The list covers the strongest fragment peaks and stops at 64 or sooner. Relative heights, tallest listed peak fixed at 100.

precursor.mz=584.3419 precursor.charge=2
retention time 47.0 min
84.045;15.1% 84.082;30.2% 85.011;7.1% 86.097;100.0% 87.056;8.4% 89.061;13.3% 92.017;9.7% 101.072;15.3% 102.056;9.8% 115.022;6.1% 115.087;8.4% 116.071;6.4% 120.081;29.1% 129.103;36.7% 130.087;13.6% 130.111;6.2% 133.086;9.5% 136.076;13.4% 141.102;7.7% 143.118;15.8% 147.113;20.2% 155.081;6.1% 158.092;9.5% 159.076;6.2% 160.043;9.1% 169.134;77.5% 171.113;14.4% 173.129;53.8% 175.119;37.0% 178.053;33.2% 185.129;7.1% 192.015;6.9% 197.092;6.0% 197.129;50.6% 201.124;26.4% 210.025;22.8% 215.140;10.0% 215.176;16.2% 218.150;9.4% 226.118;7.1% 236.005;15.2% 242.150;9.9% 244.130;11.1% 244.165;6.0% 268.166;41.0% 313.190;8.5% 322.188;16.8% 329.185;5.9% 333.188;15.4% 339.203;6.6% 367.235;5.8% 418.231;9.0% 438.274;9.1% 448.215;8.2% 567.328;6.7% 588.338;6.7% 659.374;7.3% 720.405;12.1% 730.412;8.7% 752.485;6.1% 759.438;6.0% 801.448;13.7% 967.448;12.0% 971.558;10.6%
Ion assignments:
y(1) +K	147.113
y(2) +A	218.150
y(4) +AE	418.231
y(6) +GL	588.338
y(7) +A	659.374
y(8) +A	730.412
y(9) +A	801.448
y(11) +AV	971.558
b(2) +PV	197.129
b(3) +A	268.166
b(4) +V	367.235
b(5) +A	438.274
y(1)-H2O	129.103
y(1)-NH3	130.087
y(2)-NH3	201.124
y(3)-H2O	329.185
a(2)	169.134
AVA internal	242.150
AVAA internal	313.190
imm E-H2O	84.045
imm K-NH3	84.082
imm L/I	86.097
imm E	102.056
Top hit: PVAVAAAGLAEAK
Est. probability: 0.99
Modified residues: none | Elemental formula: C52H90N14O16 | Error: +2.8 ppm | Share of listed intensity explained: 50% | Bonds covered: 9 of 12 | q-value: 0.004 | From protein: Signal recognition particle protein (ffh, A0QV32) | Location: 180-192 | Organism: Mycolicibacterium smegmatis | Measured neutral mass: 1166.669 Da | Cleavage: one end was not made by the enzyme | Stretches of unproven order: P1-V2, G8-L9, A10-E11

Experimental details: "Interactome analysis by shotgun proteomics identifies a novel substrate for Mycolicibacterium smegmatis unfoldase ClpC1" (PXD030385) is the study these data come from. The sample was taken from Mycolicibacterium smegmatis MC2 155. Conditions of this sample: strain: MC2155; treatment: anti-FLAG co-immunoprecipitation. Cleaved with trypsin. Data were collected on Q Exactive.